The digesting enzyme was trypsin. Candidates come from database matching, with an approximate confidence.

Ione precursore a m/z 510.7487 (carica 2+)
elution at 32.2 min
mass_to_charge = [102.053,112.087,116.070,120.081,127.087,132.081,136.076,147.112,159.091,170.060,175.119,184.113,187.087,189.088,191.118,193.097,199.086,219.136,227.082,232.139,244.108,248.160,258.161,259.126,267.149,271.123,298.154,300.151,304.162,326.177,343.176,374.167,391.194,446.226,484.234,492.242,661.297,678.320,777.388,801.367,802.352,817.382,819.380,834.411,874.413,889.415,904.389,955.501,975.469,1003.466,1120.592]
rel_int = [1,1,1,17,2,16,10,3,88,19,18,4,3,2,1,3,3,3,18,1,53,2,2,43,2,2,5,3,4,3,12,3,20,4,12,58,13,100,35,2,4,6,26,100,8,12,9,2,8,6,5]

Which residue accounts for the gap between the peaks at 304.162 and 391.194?
The match is serine (S): gap 87.032, residue mass 87.032.

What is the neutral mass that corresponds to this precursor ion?
1019.483 Da [(m/z − 1.00728) × 2].

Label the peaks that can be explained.
imm. R-NH3 112.087
imm. W 159.091
y1 175.119
internal TS 189.088
b2 244.108
y2 304.162
b3 343.176
y3-NH3 374.167
y3 391.194
y4 492.242
y5-NH3 661.297
y5 678.320
y6 777.388
y7-NH3 817.382
y7 834.411

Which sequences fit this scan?
WGVWTSER [0.99]

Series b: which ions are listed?
b2 and b3.

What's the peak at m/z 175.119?
Peak at m/z 175.119, assigned y1: the last residue (R), charge 1+.

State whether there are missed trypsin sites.
No site was missed.